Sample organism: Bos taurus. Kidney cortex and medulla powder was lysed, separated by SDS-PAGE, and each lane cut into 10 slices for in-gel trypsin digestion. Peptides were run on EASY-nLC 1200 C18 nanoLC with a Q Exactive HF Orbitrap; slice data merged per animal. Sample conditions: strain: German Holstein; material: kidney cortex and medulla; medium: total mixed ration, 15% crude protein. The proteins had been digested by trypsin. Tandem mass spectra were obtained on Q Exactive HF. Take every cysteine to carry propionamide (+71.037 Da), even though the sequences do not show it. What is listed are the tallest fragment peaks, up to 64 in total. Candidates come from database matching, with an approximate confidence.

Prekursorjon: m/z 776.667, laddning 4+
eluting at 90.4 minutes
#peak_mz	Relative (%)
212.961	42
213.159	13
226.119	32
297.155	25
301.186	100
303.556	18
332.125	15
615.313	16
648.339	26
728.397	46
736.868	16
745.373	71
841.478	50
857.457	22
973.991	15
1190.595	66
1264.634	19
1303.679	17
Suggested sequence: FPLDAAIIFSDILVVPQALGM[Oxidation]EVTM[Oxidation]VPGK
Match probability: 90%
Mods: oxidation on M21 and oxidation on M25
Elemental formula: C143H231N31O41S2
Backbone bonds with an ion: 9 of 28
Taxon: Bos taurus
Neutral mass: 3102.639 Da
Assignments:
  213.159 internal-LV
  226.119 internal-PQ
  297.155 internal-PQA
  301.186 y3
  615.313 b6
  648.339 y6
  728.397 b7
  745.373 y14 2+
  841.478 b8
  1190.595 b11
  1264.634 y12
  1303.679 b12